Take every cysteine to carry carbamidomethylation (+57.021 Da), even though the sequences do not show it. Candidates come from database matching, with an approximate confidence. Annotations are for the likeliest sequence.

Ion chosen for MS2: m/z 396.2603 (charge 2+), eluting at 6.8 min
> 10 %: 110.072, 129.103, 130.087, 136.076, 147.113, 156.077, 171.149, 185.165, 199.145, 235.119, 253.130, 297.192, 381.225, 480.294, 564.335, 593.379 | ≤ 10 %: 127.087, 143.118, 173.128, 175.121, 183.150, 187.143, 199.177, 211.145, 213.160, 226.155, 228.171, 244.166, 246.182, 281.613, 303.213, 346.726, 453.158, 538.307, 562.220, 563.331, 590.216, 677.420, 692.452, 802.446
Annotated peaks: 156.077 = y1, 253.130 = y2, 381.225 = y3, 480.294 = y4, 593.379 = y5, 297.192 = y5^2, 692.452 = y6, 346.726 = y6^2, 199.145 = b2, 235.119 = y2-H2O, 171.149 = a2, 185.165 = internal VI-CO, 213.160 = internal VI, 226.155 = internal KP, 228.171 = internal VK, 110.072 = imm. H
Peptide candidates:
  VVIVKPH - confident
Modifications: none; Theoretical neutral mass: 790.5065 Da; Mass error: -0.6 ppm; Intensity explained: 69%; Backbone bonds with an ion: 6 of 6; Specificity: one end was not made by the enzyme; Residues whose order the peaks leave open: none

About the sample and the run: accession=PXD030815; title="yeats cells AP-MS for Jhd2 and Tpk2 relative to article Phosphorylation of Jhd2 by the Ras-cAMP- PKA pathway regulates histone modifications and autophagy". This sample is of Saccharomyces cerevisiae origin. The peptides come from proteins digested with trypsin. Instrument = Q Exactive HF; fragmentation = HCD.